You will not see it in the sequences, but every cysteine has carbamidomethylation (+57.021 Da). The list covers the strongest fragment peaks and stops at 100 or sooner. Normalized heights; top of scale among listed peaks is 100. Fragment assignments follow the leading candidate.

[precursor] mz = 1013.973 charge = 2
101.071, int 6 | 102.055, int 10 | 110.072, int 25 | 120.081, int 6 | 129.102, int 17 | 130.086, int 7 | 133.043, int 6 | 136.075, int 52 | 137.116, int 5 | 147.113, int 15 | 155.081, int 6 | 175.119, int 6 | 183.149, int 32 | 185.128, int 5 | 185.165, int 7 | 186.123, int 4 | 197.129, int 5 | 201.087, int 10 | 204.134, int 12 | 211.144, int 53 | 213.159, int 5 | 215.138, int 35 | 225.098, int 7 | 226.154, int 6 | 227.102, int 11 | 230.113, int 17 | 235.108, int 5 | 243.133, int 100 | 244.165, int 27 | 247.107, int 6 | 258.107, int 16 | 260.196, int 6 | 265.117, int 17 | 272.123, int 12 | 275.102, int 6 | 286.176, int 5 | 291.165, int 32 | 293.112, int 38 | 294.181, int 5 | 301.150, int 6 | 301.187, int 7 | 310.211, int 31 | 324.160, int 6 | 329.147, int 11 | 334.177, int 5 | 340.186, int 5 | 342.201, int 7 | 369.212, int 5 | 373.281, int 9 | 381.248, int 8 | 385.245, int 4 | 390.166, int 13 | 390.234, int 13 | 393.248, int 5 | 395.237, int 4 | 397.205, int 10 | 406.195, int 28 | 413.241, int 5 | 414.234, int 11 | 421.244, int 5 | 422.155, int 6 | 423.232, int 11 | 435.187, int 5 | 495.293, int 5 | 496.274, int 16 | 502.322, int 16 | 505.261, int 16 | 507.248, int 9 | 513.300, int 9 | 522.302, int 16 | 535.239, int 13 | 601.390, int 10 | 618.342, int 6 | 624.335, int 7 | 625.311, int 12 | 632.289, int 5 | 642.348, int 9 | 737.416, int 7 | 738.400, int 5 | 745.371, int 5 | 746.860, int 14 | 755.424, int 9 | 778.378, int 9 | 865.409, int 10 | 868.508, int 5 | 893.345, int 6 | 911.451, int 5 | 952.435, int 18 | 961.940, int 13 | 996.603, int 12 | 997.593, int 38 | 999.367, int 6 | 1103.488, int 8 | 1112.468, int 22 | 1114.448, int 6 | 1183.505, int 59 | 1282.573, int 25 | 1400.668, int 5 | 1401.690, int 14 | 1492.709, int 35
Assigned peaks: 147.11 -> y1 +K, 204.13 -> y2 +G, 291.17 -> y3 +S, 390.23 -> y4 +V, 505.26 -> y5 +D, 618.34 -> y6 +L, 778.38 -> y7 +C, 865.41 -> y8 +S, 952.44 -> y9 +S, 1112.47 -> y10 +C, 1183.51 -> y11 +A, 1282.57 -> y12 +V, 1492.71 -> y14 +PL, 746.86 -> y14^2, 243.13 -> b2 +IE, 406.20 -> b3 +Y, 535.24 -> b4 +E, 632.29 -> b5 +P, 745.37 -> b6 +L, 129.10 -> y1-18, 130.09 -> y1-17, 186.12 -> y2-18, 215.14 -> a2, 310.21 -> internal PLV, 340.19 -> internal EPL, 381.25 -> internal PLVA, 390.17 -> internal YEP, 422.16 -> internal EYE, 102.06 -> imm E, 133.04 -> imm C(cam), 136.08 -> imm Y
Likeliest peptide: IEYEPLVACSSCLDVSGK
Match confidence: 99%
Other contenders: none
Chemical formula: C86H139N21O31S2
Observed mass: 2025.931 Da
Order taken from the database: I1-E2

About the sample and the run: Organism(s): Homo sapiens. Protease for the digest: trypsin. Peptides were fragmented with HCD and the spectra were recorded on Q Exactive.